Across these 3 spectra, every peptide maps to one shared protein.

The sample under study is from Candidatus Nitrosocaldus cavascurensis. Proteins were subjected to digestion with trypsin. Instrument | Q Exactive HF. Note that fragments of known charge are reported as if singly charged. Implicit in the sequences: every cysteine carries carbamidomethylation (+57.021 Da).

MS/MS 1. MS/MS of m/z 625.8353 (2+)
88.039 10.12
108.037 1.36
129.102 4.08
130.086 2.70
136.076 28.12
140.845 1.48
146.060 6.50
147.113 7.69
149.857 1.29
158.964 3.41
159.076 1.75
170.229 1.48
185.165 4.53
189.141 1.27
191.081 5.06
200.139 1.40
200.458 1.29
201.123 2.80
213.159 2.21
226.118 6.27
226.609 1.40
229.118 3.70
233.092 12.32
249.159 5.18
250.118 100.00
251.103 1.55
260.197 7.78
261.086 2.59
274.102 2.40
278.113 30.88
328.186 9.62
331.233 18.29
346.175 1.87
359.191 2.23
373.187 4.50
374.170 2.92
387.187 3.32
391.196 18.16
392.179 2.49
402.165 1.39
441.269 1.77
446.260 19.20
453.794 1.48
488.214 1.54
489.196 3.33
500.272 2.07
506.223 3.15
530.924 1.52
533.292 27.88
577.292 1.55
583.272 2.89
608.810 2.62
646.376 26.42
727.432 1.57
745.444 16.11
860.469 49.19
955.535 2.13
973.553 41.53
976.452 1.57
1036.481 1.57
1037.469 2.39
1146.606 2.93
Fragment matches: 88.04 imm D, 129.10 y1-H2O, 130.09 y1-NH3, 136.08 imm Y, 147.11 y1, 185.17 internal VL-CO, 201.12 internal LS, 213.16 internal VL, 229.12 internal LD, 250.12 a2, 260.20 y2, 261.09 b2-NH3, 274.10 internal SN[+0.9840]A, 278.11 b2, 328.19 internal LDV, 331.23 y3, 373.19 b3-H2O, 374.17 b3-NH3, 387.19 internal LSN[+0.9840]A, 391.20 b3, 392.18 internal YLD, 441.27 internal LDVL, 446.26 y4, 488.21 b4-H2O, 489.20 b4-NH3, 506.22 b4, 533.29 y5, 646.38 y6, 727.43 y7-H2O, 745.44 y7, 860.47 y8, 973.55 y9
Plausible peptides:
1) NYLDVLSN[+0.9840]AIK 99%

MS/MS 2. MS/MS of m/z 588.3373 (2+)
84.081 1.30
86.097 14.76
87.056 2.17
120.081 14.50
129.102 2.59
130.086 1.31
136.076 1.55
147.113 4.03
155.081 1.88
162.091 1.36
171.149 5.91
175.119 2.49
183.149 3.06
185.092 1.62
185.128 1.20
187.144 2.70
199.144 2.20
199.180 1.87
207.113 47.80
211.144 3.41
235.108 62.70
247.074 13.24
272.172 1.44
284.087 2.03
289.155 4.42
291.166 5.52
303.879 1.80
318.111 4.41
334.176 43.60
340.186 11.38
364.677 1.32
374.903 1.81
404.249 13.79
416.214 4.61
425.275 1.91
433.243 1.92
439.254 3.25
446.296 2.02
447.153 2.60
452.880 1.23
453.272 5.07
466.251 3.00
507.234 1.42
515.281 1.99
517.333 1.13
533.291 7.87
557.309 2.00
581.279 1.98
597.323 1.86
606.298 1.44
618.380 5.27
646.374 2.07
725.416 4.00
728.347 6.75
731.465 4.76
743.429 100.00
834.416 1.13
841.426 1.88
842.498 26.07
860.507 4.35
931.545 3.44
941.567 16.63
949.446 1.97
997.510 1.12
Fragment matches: 84.08 imm K-NH3, 86.10 imm L/I, 120.08 imm F, 129.10 y1-H2O, 130.09 y1-NH3, 147.11 y1, 171.15 internal VV-CO, 183.15 internal PI-CO, 199.14 internal VV, 207.11 a2, 211.14 internal PI, 235.11 b2, 291.17 y3, 334.18 b3, 340.19 internal PIE, 404.25 y4, 433.24 b4, 439.25 internal VPIE, 453.27 internal PIEI, 515.28 y5-H2O, 533.29 y5, 597.32 internal PIEIGS, 646.37 y6, 725.42 y7-H2O, 743.43 y7, 842.50 y8, 941.57 y9
Plausible peptides:
1) SFVVPIEIGSK 99%

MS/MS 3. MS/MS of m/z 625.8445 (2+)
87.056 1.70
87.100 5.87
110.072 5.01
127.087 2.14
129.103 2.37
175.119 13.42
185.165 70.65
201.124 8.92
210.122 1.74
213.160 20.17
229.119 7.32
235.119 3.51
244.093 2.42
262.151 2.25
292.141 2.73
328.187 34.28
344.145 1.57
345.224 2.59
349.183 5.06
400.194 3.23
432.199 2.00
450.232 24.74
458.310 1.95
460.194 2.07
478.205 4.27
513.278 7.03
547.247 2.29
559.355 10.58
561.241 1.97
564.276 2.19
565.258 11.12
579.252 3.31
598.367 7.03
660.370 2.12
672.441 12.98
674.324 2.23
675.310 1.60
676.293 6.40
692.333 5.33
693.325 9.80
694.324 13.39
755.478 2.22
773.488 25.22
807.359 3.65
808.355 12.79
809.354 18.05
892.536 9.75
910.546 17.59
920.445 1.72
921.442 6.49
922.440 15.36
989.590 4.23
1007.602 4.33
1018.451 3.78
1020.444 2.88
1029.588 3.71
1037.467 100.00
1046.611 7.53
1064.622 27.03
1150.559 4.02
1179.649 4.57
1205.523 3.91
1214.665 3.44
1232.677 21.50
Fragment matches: 110.07 imm H, 175.12 y1, 244.09 b3, 292.14 internal GPH, 345.22 y3, 458.31 y4, 460.19 b5-H2O, 478.21 b5, 559.36 y5, 561.24 b6-H2O, 579.25 b6, 672.44 y6, 674.32 b7-H2O, 692.33 b7, 755.48 y7-H2O, 773.49 y7, 892.54 y8-H2O, 910.55 y8, 989.59 y9-H2O, 1007.60 y9, 1046.61 y10-H2O, 1064.62 y10, 1179.65 y11
Plausible peptides:
1) ADGPHTITIAVR 99%

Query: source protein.
Putative subtilase family protein (NCAV_0189, A0A2K5AP55).